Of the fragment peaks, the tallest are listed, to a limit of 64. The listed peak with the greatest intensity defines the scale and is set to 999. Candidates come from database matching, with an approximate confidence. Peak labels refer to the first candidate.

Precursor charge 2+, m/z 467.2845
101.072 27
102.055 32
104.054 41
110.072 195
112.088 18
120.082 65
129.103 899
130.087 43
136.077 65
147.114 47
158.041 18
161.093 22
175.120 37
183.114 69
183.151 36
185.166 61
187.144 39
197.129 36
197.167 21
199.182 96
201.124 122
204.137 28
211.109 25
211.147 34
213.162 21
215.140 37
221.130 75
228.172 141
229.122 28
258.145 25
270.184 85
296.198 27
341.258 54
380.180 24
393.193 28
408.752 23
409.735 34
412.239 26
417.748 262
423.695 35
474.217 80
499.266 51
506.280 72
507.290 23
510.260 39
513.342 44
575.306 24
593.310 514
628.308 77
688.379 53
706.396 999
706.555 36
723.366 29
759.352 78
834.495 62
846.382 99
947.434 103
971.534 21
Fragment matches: y6 = 706.396, y5 = 593.310, y7++ = 417.748, b2 = 228.172, int LS = 201.124, y4 = 506.280, int LS-H2O = 183.114, y7 = 834.495, b3 = 341.258, y6-H2O = 688.379, imm M = 104.054, y1 = 175.120, b2-NH3 = 211.147, y3 = 393.193, y5-H2O = 575.306, imm R-NH3 = 112.088
Proposed sequence: VKLSLMSR (prob. 0.99)
Chemical formula: C40H76N12O11S
Theoretical neutral mass: 932.5477 Da
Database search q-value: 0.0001
From protein: Recombination-associated protein RdgC (C3Y92_15500, A0A4P6HRP3)
Protein positions: 123-130
Neutral mass: 932.554 Da
Stretches of unproven order: M6-S7

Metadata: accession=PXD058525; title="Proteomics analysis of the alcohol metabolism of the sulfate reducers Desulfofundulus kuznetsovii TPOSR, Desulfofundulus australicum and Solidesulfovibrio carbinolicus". Conditions of this sample: material: cells; genotype: wild type; treatment: electron donor: methanol; dose: 20 mM; medium: sulfate basal medium with cobalt and vitamin B12; time: mid-exponential phase. The protease here was trypsin. The instrument in this experiment was Orbitrap Exploris 480; ions were fragmented by HCD.